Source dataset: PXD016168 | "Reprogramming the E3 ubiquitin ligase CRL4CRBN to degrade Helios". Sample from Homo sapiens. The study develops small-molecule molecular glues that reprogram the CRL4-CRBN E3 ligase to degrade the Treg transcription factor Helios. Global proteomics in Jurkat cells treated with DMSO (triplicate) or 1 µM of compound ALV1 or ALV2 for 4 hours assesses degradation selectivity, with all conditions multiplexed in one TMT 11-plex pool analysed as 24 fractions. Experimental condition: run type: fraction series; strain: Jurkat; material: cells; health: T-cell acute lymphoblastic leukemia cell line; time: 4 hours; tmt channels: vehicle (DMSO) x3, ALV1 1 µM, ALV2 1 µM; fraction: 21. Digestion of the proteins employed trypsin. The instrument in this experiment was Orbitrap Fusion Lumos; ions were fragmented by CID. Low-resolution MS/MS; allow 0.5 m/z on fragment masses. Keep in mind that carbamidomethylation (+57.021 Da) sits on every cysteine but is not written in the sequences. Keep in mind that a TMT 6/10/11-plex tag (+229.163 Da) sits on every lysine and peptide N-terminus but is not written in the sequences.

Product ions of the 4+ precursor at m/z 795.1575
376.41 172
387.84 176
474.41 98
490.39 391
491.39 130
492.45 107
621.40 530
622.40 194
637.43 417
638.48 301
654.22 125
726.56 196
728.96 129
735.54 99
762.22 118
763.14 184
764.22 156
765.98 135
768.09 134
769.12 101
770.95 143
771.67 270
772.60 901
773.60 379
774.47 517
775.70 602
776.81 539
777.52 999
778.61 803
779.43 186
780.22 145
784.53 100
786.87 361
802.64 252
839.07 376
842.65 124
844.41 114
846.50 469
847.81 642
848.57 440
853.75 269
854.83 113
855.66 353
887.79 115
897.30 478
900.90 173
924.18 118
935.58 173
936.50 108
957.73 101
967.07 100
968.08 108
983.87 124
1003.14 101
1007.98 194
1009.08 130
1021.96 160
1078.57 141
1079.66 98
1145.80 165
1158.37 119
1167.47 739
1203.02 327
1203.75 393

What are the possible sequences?
DFEPQPGNMSHPRPWLGLDHFNK (confidence 99%)

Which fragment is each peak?
| m/z | ion |
|---|---|
| 376.41 | y1 |
| 490.39 | y2 |
| 637.43 | y3 |
| 774.47 | y4 |
| 387.84 | y4++ |
| 967.07 | y14++ |
| 621.40 | b3 |
| 846.50 | b5 |
| 735.54 | b11++ |
| 1203.02 | b19++ |
| 474.41 | b2-H2O |
| 491.39 | y2 isotope |
| 622.40 | b3 isotope |

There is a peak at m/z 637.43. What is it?
Peak at m/z 637.43, assigned y3: the last 3 residues (FNK), charge 1+.